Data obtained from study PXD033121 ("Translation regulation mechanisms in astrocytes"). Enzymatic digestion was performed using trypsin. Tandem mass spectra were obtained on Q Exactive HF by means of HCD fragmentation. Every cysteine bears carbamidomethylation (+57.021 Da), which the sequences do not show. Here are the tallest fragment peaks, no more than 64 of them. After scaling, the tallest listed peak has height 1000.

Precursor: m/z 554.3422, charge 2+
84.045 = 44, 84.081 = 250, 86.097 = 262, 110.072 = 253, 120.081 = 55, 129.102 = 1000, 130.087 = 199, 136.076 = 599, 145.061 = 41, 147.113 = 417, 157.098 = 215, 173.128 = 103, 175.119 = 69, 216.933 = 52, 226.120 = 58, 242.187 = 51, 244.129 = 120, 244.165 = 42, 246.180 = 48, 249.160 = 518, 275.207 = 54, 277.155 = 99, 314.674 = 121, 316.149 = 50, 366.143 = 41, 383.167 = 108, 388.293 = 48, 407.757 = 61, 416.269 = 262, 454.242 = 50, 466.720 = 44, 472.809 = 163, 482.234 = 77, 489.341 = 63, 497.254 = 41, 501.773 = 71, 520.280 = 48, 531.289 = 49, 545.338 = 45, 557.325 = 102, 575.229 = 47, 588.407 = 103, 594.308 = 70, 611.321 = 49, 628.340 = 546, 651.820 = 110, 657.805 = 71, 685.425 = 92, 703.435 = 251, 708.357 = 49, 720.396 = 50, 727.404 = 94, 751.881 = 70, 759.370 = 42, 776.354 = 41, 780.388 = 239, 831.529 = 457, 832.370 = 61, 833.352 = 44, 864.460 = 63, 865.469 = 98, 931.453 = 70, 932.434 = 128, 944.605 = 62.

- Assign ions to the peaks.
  [(147.113, "y1"), (275.207, "y2"), (388.293, "y3"), (489.341, "y4"), (588.407, "y5"), (703.435, "y6"), (831.529, "y7"), (416.269, "y7^2"), (944.605, "y8"), (472.809, "y8^2"), (277.155, "b2"), (520.280, "b4"), (720.396, "b6"), (129.102, "y1-H2O"), (130.087, "y1-NH3"), (685.425, "y6-H2O"), (407.757, "y7-NH3^2"), (249.160, "a2"), (545.338, "prec-H2O^2"), (242.187, "internal-LK"), (244.129, "internal-KD"), (316.149, "internal-DVT"), (84.081, "imm. K-NH3"), (86.097, "imm. L/I"), (136.076, "imm. Y")]

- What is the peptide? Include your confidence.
  - YLKDVTLKK - 0.99

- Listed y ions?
  y1, y2, y3, y4, y5, y6, y7 and y8.

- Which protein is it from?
  Large ribosomal subunit protein uL22 (Rpl17, Q9CPR4), residues 47 to 55 (not unique: other genes encoding it, 2).

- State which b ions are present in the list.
  b2, b4 and b6.